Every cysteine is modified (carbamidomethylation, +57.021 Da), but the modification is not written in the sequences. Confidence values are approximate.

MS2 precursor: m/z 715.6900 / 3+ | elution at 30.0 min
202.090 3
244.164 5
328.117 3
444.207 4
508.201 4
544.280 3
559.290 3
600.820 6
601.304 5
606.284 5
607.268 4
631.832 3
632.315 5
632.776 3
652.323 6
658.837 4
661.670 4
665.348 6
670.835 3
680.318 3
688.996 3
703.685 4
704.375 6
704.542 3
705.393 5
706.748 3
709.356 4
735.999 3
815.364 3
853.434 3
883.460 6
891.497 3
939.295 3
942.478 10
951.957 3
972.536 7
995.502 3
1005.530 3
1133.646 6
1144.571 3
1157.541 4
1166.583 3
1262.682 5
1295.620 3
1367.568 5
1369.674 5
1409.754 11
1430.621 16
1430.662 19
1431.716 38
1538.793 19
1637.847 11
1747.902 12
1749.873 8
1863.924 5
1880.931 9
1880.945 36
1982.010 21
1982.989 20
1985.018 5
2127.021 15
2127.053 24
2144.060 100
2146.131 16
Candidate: YTDQVEFQ[Deamidated]KGDKNYALPK (prob. 98%)
Molecular formula: C97H145N23O32; Share of listed intensity explained: 28%; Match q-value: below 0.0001
Explained peaks: y16+ 1880.945; y17+ 1982.010; y13+ 1538.793; y15-H2O+ 1747.902; y12+ 1409.754; y14+ 1637.847; y15++ 883.460; y10+ 1133.646; y16-NH3+ 1863.924; y11+ 1262.682; y6+ 705.393; y2+ 244.164; b4+ 508.201; b5+ 607.268; int(TDQV) 444.207; y11++ 631.832; y9+ 1005.530

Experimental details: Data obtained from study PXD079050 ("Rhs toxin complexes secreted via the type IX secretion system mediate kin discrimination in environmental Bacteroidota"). Species of origin: Chryseobacterium nematophagum. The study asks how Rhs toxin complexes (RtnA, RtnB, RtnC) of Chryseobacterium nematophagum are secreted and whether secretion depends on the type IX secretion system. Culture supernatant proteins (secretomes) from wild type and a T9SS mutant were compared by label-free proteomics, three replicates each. The protease used was trypsin. The measurements were made on timsTOF HT.